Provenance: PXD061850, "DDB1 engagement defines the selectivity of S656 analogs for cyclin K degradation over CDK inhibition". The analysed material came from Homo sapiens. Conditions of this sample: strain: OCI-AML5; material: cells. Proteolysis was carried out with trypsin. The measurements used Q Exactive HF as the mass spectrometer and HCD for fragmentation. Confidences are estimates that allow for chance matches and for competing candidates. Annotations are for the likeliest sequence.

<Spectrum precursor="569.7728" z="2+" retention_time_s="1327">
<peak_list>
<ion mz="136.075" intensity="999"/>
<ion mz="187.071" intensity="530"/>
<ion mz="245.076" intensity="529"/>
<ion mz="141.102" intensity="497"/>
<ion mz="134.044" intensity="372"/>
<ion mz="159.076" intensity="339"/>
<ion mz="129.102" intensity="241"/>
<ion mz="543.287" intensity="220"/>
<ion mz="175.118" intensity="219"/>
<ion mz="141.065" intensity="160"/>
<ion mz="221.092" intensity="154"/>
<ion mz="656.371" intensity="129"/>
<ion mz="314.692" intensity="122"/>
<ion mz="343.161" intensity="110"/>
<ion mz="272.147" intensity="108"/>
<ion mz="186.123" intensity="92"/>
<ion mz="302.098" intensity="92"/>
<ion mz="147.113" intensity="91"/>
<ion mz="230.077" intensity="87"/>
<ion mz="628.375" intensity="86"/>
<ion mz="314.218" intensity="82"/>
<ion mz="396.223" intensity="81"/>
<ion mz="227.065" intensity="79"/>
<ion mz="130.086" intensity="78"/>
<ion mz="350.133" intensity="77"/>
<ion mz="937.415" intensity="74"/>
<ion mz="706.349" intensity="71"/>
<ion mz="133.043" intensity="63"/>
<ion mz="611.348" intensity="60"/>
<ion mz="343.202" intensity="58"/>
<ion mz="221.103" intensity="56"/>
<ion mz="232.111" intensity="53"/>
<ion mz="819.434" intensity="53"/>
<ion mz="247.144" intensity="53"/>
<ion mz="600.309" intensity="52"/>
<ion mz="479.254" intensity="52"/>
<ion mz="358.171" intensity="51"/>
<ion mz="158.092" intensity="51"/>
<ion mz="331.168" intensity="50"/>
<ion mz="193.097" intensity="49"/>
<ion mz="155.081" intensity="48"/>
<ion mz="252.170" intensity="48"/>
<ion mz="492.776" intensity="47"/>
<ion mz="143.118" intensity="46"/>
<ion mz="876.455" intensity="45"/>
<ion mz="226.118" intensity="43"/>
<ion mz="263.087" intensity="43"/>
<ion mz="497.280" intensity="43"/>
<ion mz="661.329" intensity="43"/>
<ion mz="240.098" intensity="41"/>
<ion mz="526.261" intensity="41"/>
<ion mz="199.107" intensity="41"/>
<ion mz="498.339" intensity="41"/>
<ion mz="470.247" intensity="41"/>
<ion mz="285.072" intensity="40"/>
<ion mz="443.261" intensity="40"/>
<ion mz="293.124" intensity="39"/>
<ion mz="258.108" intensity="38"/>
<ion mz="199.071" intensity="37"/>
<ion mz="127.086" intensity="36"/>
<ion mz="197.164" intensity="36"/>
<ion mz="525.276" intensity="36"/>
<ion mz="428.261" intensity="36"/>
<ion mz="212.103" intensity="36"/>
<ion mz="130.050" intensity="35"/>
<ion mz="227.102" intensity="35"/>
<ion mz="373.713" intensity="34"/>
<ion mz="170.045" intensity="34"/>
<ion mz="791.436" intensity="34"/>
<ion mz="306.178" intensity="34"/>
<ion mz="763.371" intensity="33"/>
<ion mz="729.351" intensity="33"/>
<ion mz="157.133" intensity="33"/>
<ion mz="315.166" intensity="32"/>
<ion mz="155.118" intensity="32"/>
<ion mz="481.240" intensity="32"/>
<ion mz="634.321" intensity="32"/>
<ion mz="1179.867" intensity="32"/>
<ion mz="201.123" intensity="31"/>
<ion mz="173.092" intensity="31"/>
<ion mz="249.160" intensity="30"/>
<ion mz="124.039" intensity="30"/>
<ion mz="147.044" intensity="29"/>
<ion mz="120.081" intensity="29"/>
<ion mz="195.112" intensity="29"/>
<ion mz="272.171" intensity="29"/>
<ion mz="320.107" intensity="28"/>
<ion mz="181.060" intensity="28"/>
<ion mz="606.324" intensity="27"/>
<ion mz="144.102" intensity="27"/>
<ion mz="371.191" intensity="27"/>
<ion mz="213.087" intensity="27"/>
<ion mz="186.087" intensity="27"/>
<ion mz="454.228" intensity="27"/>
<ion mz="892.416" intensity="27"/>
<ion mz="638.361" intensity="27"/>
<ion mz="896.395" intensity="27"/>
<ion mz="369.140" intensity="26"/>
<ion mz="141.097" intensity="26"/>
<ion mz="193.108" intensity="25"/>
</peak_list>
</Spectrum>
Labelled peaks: 136.075 = Y immonium, 245.076 = y2-H2O, 134.044 = y1, 543.287 = b4, 656.371 = b5, 343.161 = NDI internal, 272.147 = b4^2, 186.123 = b1, 302.098 = y3-H2O, 628.375 = a5, 314.218 = b2, 350.133 = YGE internal, 819.434 = b6, 358.171 = KND internal, 876.455 = b7, 263.087 = y2, 526.261 = b4-NH3, 525.276 = b4-H2O, 428.261 = b3, 791.436 = a6, 320.107 = y3, 638.361 = b5-H2O
Top hit: (+57.02)-KKNDIYGED
Est. probability: 75%
Competing matches: KK(+57.02)NDIYGED, 10%; something else, 15%
Same sequence; the site is what is uncertain.
Species: Homo sapiens